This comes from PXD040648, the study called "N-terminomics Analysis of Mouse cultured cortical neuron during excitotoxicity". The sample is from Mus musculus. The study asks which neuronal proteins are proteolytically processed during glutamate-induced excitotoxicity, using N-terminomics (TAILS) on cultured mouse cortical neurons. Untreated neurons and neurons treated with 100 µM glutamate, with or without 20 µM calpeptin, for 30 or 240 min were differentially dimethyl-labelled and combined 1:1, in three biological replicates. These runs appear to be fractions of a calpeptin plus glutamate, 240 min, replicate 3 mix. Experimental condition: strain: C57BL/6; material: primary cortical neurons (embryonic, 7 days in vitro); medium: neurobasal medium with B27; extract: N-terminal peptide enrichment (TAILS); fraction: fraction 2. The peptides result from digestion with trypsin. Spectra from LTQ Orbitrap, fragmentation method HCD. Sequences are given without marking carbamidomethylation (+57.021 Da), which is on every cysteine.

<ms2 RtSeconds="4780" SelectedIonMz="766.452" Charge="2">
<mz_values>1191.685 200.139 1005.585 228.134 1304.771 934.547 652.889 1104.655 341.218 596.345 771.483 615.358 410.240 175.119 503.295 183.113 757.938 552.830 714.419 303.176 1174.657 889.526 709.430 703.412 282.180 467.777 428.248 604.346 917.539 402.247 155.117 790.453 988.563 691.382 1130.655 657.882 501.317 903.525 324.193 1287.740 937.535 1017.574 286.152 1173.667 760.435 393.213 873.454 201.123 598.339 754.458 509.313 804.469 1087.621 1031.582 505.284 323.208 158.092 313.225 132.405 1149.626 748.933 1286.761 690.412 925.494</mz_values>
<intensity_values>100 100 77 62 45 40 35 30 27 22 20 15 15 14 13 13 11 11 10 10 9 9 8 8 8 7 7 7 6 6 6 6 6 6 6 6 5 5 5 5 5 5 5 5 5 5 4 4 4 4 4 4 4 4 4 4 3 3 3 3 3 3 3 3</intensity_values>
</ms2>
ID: NLLSVAYK(+28.03)NVVGAR
Estimated probability: 90%
Formula: C69H118N20O19; Observed mass: 1530.889 Da; Residues the ladder does not order: G12-A13
Ions assigned: y1 (175.119); y3 (303.176); y4 (402.247); y5 (501.317); y6 (615.358); y7 (771.483); y8 (934.547); y8^2+ (467.777); y9 (1005.585); y9^2+ (503.295); y10 (1104.655); y10^2+ (552.830); y11 (1191.685); y11^2+ (596.345); y12 (1304.771); y12^2+ (652.889); y13^2+ (709.430); b2 (228.134); b3 (341.218); b4 (428.248); b8 (917.539); b9 (1031.582); b10 (1130.655); y1-NH3 (158.092); y3-NH3 (286.152); y7-NH3 (754.458); y9-NH3 (988.563); y10-NH3 (1087.621); y11-H2O (1173.667); y11-NH3 (1174.657); y12-NH3 (1287.740); b3-H2O (323.208); b3-NH3 (324.193); b4-H2O (410.240); b5-H2O (509.313); a2 (200.139); a3 (313.225); precursor-NH3^2+ (757.938); int. LS-H2O (183.113); int. LS (201.123)